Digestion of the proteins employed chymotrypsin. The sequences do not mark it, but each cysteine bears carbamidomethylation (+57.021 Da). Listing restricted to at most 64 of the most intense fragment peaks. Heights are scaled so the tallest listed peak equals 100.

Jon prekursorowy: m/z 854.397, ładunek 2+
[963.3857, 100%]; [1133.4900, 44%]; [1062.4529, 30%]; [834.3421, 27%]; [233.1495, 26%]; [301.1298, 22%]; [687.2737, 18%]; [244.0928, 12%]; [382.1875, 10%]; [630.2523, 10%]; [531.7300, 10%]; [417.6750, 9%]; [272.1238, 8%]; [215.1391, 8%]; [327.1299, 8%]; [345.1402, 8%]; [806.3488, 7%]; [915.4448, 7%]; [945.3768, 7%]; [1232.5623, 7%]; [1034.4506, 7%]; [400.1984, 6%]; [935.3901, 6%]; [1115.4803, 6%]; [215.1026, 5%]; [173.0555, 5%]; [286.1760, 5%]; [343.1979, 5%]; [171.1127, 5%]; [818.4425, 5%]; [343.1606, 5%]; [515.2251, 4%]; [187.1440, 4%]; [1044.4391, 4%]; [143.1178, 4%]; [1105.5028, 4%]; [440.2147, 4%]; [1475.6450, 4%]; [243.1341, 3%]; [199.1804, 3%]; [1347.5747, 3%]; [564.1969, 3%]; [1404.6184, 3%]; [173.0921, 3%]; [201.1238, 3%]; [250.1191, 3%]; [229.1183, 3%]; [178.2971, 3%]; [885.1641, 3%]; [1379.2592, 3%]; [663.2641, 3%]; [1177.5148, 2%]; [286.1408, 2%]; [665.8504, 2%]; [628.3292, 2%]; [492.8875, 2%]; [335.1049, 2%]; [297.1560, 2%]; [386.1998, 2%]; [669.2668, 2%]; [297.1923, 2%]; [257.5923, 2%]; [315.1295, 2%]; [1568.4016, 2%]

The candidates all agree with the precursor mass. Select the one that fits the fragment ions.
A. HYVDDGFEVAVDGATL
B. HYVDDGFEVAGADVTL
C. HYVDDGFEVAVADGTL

HYVDDGFEVAVDGATL, option A.

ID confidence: 99%
Fragment annotation: y2+ +TL (233.1495); b2+ +HY (301.1298); b3+ +V (400.1984); b4+ +D (515.2251); b5+ +D (630.2523); b6+ +G (687.2737); b7+ +F (834.3421); b8+ +E (963.3857); b9+ +V (1062.4529); b9++ (531.7300); b10+ +A (1133.4900); b11+ +V (1232.5623); b12+ +D (1347.5747); b13+ +G (1404.6184); b14+ +A (1475.6450); y2-H2O+ (215.1391); y3-H2O+ (286.1760); y4-H2O+ (343.1979); y7-H2O+ (628.3292); b3-H2O+ (382.1875); b6-H2O+ (669.2668); b8-H2O+ (945.3768); b9-H2O+ (1044.4391); b10-H2O+ (1115.4803); a7+ (806.3488); a8+ (935.3901); a10+ (1105.5028); int(VA-CO) (143.1178); int(VA) (171.1127); int(DG) (173.0555); int(AT) (173.0921); int(EV-CO) (201.1238); int(VD) (215.1026); int(EV) (229.1183); int(DGA) (244.0928); int(VDG) (272.1238); int(AVD) (286.1408); int(AVDG) (343.1606); int(DGAT) (345.1402)